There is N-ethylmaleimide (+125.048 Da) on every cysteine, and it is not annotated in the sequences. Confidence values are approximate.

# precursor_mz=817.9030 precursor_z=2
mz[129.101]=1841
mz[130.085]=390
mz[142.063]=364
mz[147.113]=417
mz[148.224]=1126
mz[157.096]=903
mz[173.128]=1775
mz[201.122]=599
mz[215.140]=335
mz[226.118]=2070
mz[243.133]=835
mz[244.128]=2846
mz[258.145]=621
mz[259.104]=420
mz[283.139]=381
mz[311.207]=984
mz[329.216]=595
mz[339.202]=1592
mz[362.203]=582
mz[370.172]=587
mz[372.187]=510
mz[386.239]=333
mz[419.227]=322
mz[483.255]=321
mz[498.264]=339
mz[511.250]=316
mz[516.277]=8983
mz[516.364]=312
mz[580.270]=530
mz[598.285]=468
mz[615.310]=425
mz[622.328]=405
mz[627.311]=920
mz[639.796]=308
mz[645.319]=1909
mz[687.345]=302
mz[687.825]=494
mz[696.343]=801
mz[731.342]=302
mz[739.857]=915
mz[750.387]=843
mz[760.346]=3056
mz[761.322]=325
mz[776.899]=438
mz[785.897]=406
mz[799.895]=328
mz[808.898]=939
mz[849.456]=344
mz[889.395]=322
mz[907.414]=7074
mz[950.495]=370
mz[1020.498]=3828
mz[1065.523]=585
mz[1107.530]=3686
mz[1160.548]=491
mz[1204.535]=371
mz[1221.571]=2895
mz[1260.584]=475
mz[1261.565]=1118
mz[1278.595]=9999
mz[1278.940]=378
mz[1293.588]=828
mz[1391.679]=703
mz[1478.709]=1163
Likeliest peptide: GVSIGNSLFDEPGSQK
Match probability: 0.99
Elemental formula: C70H111N19O26; Intensity explained: 84%; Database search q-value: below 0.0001; Specificity: one end was not made by the enzyme; Stretches of unproven order: G1-V2, S14-Q15
Ions assigned: {"1278.595": "y12", "516.277": "y5", "907.414": "y8", "1020.498": "y9", "1107.530": "y10", "760.346": "y7", "1221.571": "y11", "244.128": "b3", "226.118": "b3-18", "645.319": "y6", "129.101": "a2", "173.128": "int SI-28", "339.202": "b4-18", "1478.709": "y14", "1261.565": "y12-17", "808.898": "parent-18^2", "627.311": "y6-18", "739.857": "y14^2", "157.096": "b2", "696.343": "y13^2", "1391.679": "y13", "258.145": "y2-17", "201.122": "int SI", "370.172": "int PGSQ", "362.203": "y3", "372.187": "int SIGN", "687.825": "y13-17^2", "1260.584": "y12-18", "598.285": "b7-17", "615.310": "b7", "259.104": "int GNS", "147.113": "y1", "130.085": "y1-17", "1204.535": "y11-17", "498.264": "y5-18", "419.227": "y4", "511.250": "b6-17", "639.796": "y12^2", "731.342": "y14-17^2"}

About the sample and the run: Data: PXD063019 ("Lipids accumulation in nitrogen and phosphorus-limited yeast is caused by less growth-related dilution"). Organisms in this study: Yarrowia lipolytica and Rhodotorula toruloides. The digest was prepared with trypsin. MS2 fragmentation method: HCD.